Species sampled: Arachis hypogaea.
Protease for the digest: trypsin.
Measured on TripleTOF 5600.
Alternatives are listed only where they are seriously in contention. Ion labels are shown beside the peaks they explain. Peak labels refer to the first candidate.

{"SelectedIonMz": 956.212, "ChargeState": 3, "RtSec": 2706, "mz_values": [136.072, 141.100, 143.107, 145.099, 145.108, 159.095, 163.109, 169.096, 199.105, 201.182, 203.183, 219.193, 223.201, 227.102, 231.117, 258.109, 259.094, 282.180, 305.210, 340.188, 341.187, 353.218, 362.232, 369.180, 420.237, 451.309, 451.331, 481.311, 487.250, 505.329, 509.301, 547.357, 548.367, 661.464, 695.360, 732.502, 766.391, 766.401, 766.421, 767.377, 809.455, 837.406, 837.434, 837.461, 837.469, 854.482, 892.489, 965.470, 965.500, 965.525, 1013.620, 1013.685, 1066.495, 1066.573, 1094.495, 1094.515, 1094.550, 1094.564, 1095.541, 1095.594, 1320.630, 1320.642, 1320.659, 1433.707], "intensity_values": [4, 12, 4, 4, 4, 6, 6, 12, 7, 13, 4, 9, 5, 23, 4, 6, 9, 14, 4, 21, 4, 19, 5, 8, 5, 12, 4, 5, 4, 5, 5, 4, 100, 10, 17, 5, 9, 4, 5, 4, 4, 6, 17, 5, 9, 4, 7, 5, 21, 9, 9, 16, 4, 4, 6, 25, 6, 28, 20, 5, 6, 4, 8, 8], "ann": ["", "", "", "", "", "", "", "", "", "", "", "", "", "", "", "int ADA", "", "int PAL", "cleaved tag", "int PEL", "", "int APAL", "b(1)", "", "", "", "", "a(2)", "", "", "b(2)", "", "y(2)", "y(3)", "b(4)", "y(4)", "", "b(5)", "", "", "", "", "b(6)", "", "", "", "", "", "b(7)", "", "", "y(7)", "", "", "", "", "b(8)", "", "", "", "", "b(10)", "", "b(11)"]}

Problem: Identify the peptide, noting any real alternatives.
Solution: [iTRAQ8plex]-GFADAAQEPELFTTAPALAIPK[iTRAQ8plex] 0.99